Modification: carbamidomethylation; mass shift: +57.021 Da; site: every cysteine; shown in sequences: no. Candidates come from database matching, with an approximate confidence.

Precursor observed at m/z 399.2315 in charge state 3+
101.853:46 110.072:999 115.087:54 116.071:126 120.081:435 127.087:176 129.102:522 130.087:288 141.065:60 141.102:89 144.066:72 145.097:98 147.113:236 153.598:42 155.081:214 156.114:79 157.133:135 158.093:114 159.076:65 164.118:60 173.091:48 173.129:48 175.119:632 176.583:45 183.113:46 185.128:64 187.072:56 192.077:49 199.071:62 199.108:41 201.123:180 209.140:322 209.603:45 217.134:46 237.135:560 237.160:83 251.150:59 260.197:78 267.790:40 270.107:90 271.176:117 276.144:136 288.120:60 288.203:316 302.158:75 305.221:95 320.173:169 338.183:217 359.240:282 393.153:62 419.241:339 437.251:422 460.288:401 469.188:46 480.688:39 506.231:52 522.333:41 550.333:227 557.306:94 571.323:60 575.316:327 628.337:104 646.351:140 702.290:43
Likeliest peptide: HVTVLADTAIR
Confidence: very strong, 99%
Chemical formula: C52H90N16O16 | Bonds covered: 9 of 10 | Source protein: ATP synthase epsilon chain (atpC, Q0K5M8) | Organism: Cupriavidus necator
Ions assigned: [(110.07, "Imm-H"), (175.12, "y1"), (237.14, "b2"), (437.25, "b4"), (460.29, "y4"), (419.24, "b4-H2O"), (575.32, "y5"), (209.14, "a2"), (288.20, "y2"), (359.24, "y3"), (550.33, "b5"), (338.18, "b3"), (155.08, "TA-H2O internal"), (201.12, "VT internal"), (320.17, "b3-H2O"), (646.35, "y6"), (157.13, "LA-CO internal"), (271.18, "y2-NH3"), (158.09, "y1-NH3"), (628.34, "y6-H2O"), (145.10, "TA-CO internal"), (557.31, "y5-H2O"), (270.11, "ADT-H2O internal"), (159.08, "AD-CO internal"), (185.13, "LA internal"), (288.12, "ADT internal"), (187.07, "AD internal"), (173.09, "TA internal"), (173.13, "VT-CO internal"), (183.11, "VT-H2O internal")]

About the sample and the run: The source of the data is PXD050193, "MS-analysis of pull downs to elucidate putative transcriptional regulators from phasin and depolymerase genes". The sample under study is from Cupriavidus necator H16. Sample conditions: strain: Re2058/pCB113 (derived from H16); material: promoter pull-down eluate from crude protein extract; medium: mineral salts medium with canola oil and urea; treatment: promoter DNA pull-down. Digestion enzyme: trypsin. The experiment used Q Exactive HF as its mass spectrometer. Fragment peaks have been charge-reduced to 1+ wherever their charge could be determined.